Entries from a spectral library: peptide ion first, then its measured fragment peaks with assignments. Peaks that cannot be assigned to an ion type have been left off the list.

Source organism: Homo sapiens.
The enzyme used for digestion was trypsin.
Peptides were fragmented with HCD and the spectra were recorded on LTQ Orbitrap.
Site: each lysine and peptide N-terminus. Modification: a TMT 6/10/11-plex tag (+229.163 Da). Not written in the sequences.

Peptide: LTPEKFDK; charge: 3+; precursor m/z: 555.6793
'120.081': 22 [F immonium]
'230.170': 100 [intact tag]
'315.260': 15 [a1]
'343.255': 23 [b1]
'376.276': 40 [y1]
'416.308': 4 [a2]
'444.302': 14 [b2]
'491.303': 6 [y2]
'498.318': 6 [y4++]
'523.349': 3 [b3-H2O]
'611.366': 22 [y6++]
'638.372': 9 [y3]
'645.379': 5 [b7++]
'661.890': 11 [y7++]
'670.398': 3 [b4]
'846.455': 5 [internal-PEKFD]
How sure: very high, 99%

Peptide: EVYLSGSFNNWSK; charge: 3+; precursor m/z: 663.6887
'120.081': 100 [F immonium]
'136.076': 22 [Y immonium]
'145.061': 3 [internal-SG]
'159.092': 42 [W immonium]
'229.094': 4 [internal-NN]
'230.170': 83 [intact tag]
'262.119': 5 [internal-FN]
'331.219': 9 [a1]
'359.213': 29 [b1]
'376.276': 54 [y1]
'430.287': 8 [a2]
'445.299': 4 [y2-H2O]
'458.282': 44 [b2]
'463.308': 92 [y2]
'593.352': 8 [a3]
'621.345': 70 [b3]
'649.389': 21 [y3]
'706.435': 3 [a4]
'734.429': 36 [b4]
'745.413': 4 [y4-H2O]
'746.405': 7 [y4-NH3]
'763.427': 9 [y4]
'821.460': 13 [b5]
'877.478': 6 [y5]
'878.483': 18 [b6]
'937.518': 10 [a7]
'947.503': 14 [b7-H2O]
'965.516': 15 [b7]
How sure: very high, 99%

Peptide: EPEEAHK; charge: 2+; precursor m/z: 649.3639
'110.071': 10 [H immonium]
'199.108': 5 [internal-PE-CO]
'227.103': 9 [internal-PE]
'230.170': 100 [intact tag]
'331.218': 55 [a1]
'348.206': 3 [y4-H2O++]
'356.145': 9 [internal-PEE]
'359.213': 62 [b1]
'376.276': 33 [y1]
'427.183': 4 [internal-PEEA]
'456.269': 3 [b2]
'470.260': 12 [y6++]
'513.335': 33 [y2]
'557.316': 4 [a3]
'564.241': 7 [internal-PEEAH]
'584.372': 22 [y3]
'585.308': 9 [b3]
'640.358': 5 [precursor-H2O++]
'686.358': 9 [a4]
'713.414': 12 [y4]
'714.350': 21 [b4]
'757.392': 5 [a5]
'785.390': 23 [b5]
'894.447': 7 [a6]
'921.497': 5 [y6-H2O]
'922.448': 8 [b6]
'939.511': 58 [y6]
How sure: very high, 99%

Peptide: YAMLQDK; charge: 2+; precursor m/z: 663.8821
'136.076': 4 [Y immonium]
'203.084': 1 [internal-AM]
'230.171': 100 [intact tag]
'242.151': 2 [internal-LQ]
'365.239': 13 [a1]
'376.276': 40 [y1]
'393.234': 22 [b1]
'436.277': 6 [a2]
'464.272': 26 [b2]
'491.304': 11 [y2]
'567.318': 5 [a3]
'595.312': 23 [b3]
'602.339': 2 [y3-NH3]
'619.362': 10 [y3]
'680.404': 4 [a4]
'708.397': 11 [b4]
'732.447': 8 [y4]
'808.457': 2 [a5]
'836.456': 5 [b5]
'863.488': 6 [y5]
'934.526': 9 [y6]
'951.483': 9 [b6]
How sure: very high, 99%